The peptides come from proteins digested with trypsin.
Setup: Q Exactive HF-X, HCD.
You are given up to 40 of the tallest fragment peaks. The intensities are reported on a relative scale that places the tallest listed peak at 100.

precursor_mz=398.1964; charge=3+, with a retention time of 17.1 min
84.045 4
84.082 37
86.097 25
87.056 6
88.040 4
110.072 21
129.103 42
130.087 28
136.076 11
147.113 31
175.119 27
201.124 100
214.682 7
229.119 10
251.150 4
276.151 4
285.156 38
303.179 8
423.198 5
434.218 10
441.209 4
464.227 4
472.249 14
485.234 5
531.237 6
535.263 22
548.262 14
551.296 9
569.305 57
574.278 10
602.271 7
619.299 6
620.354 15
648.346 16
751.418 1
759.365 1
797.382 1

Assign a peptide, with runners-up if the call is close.
  KGETSAANMQR (confident, 99%)

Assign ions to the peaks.
175.119 y1, 303.179 y2, 434.218 y3, 548.262 y4, 619.299 y5, 759.365 b8, 531.237 y4-NH3, 602.271 y5-NH3, 485.234 b5-H2O, 84.045 Imm-E-H2O, 84.082 Imm-K-NH3, 87.056 Imm-N

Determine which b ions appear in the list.
b8.

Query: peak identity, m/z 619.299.
Identity of m/z 619.299: y5 - the last 5 residues (ANMQR), charge 1+.

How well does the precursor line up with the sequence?
The error is +0.6 ppm, given a calculated m/z of 398.1961.